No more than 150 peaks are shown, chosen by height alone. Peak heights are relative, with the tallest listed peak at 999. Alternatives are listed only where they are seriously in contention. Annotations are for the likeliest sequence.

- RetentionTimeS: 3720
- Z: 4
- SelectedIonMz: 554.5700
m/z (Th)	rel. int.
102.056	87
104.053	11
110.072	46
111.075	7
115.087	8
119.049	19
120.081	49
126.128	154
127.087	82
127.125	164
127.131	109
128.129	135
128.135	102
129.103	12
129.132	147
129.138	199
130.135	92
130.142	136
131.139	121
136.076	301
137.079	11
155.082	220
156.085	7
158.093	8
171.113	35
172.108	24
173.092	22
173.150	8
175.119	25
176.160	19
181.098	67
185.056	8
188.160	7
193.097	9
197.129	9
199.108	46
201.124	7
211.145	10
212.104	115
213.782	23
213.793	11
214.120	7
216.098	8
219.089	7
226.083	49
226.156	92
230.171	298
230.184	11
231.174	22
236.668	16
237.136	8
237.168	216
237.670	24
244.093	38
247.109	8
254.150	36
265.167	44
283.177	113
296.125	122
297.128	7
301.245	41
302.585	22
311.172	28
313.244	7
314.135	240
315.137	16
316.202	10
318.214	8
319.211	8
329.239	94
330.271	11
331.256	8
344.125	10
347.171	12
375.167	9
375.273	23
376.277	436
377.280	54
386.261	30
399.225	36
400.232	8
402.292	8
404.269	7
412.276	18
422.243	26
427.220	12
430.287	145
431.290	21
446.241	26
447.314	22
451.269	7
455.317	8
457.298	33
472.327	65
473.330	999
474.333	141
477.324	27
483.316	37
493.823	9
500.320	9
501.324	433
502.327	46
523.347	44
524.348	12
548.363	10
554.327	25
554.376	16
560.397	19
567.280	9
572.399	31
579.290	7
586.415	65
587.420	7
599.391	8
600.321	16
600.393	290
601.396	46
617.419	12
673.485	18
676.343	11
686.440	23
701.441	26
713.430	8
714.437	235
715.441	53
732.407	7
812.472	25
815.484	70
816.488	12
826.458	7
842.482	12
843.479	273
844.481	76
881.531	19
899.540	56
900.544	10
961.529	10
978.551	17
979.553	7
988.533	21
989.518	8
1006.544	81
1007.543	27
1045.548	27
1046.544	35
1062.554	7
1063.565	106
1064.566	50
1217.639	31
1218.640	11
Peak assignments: 376.277 y1 +K(+229.16); 473.330 y2 +P; 237.168 y2^2+; 586.415 y3 +I; 701.441 y4 +D; 899.540 y6 +PT; 329.239 b1 +(+229.16)-V; 430.287 b2 +T; 501.324 b3 +A; 600.393 b4 +V; 714.437 b5 +N; 843.479 b6 +E; 1006.544 b7 +Y; 1063.565 b8 +G; 1217.639 b10 +PG; 455.317 y2-H2O; 881.531 y6-H2O; 412.276 b2-H2O; 483.316 b3-H2O; 826.458 b6-NH3; 988.533 b7-H2O; 989.518 b7-NH3; 1045.548 b8-H2O; 1046.544 b8-NH3; 301.245 a1; 402.292 a2; 572.399 a4; 686.440 a5; 815.484 a6; 978.551 a7; 127.087 internal GP-CO; 155.082 internal GP; 171.113 internal AV; 173.092 internal TA; 181.098 internal PT-H2O; 197.129 internal VP; 199.108 internal PT; 211.145 internal IP; 212.104 internal GPG; 214.120 internal VN; 216.098 internal NE-CO; 226.083 internal NE-H2O; 244.093 internal NE; 254.150 internal PGV; 296.125 internal PTD-H2O; 311.172 internal GPGV; 314.135 internal PTD; 375.167 internal YGPG; 427.220 internal PTDI; 567.280 internal PGVPTD; 102.056 immonium E; 136.076 immonium Y; 230.171 tag ion; 126.128 tag reporter; 127.125 tag reporter; 127.131 tag reporter; 128.129 tag reporter; 128.135 tag reporter; 129.132 tag reporter; 129.138 tag reporter; 130.135 tag reporter; 130.142 tag reporter; 131.139 tag reporter; 137.079 immonium Y isotope; 156.085 internal GP isotope; 231.174 tag ion isotope; 237.670 y2^2+ isotope; 297.128 internal PTD-H2O isotope; 315.137 internal PTD isotope; 377.280 y1 isotope; 431.290 b2 isotope; 474.333 y2 isotope; 502.327 b3 isotope; 587.420 y3 isotope; 601.396 b4 isotope; 715.441 b5 isotope; 816.488 a6 isotope; 844.481 b6 isotope; 900.544 y6 isotope; 979.553 a7 isotope; 1007.543 b7 isotope; 1064.566 b8 isotope; 1218.640 b10 isotope
Suggested sequence: (+229.16)-VTAVNEYGPGVPTDIPK(+229.16)
Estimated confidence: almost certain
Modified residues: a TMT 6/10/11-plex tag on the N-terminus and a TMT 6/10/11-plex tag on K17 | Theoretical neutral mass: 2214.2302 Da | Bond coverage: 14 of 16 | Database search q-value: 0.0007 | Residues whose order the peaks leave open: P9-G10, P12-T13

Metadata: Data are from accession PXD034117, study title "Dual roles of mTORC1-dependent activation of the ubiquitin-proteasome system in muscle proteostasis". The sample analysed here came from Mus musculus. Digest: trypsin. The measurements were made on Q Exactive HF.